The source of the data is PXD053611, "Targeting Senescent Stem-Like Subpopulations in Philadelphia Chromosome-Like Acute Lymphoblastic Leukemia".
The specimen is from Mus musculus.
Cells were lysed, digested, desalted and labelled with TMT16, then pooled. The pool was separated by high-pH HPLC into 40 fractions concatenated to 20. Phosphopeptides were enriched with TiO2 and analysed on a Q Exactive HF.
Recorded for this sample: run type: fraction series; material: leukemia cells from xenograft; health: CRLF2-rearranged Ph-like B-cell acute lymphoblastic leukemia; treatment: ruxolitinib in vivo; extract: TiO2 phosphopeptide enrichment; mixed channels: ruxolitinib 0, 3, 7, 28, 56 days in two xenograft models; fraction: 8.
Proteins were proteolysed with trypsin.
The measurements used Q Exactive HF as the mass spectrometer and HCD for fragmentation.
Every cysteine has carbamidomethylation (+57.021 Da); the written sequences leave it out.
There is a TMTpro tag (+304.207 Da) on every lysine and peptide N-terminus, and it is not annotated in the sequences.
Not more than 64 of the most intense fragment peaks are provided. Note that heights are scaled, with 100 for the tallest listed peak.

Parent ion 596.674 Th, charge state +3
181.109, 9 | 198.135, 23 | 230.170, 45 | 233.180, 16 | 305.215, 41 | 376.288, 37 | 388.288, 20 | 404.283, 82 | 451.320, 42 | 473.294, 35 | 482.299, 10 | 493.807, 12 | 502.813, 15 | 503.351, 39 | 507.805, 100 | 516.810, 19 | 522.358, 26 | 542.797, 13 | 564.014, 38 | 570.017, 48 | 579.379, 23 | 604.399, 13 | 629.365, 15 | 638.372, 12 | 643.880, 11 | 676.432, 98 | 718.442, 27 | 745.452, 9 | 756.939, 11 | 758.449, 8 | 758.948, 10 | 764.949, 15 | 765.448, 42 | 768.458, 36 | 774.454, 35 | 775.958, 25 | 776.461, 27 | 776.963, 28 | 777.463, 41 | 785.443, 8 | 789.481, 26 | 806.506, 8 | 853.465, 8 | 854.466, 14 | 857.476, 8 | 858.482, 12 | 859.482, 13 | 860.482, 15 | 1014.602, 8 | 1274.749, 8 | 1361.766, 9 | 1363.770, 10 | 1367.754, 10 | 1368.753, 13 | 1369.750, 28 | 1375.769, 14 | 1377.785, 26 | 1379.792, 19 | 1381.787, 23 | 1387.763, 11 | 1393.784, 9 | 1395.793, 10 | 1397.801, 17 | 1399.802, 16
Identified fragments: 507.81 [b7-H3PO4²⁺], 676.43 [y4], 404.28 [b1], 451.32 [y1], 305.22 [cleaved tag], 503.35 [b2], 564.01 [parent-H3PO4³⁺], 376.29 [a1], 473.29 [b6²⁺], 718.44 [b4], 789.48 [b5], 522.36 [y2], 579.38 [y3], 604.40 [b3], 643.88 [y10-H3PO4²⁺], 745.45 [y5-H3PO4], 1014.60 [b7-H3PO4]
Call: VVTNARS[+79.9663]PGAK
Match probability: 99%
Modifications: phosphorylation on S7; Share of listed intensity explained: 44%; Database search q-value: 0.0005; From protein: SAFB-like transcription modulator (Sltm, Q8CH25); Measured neutral mass: 1787.000 Da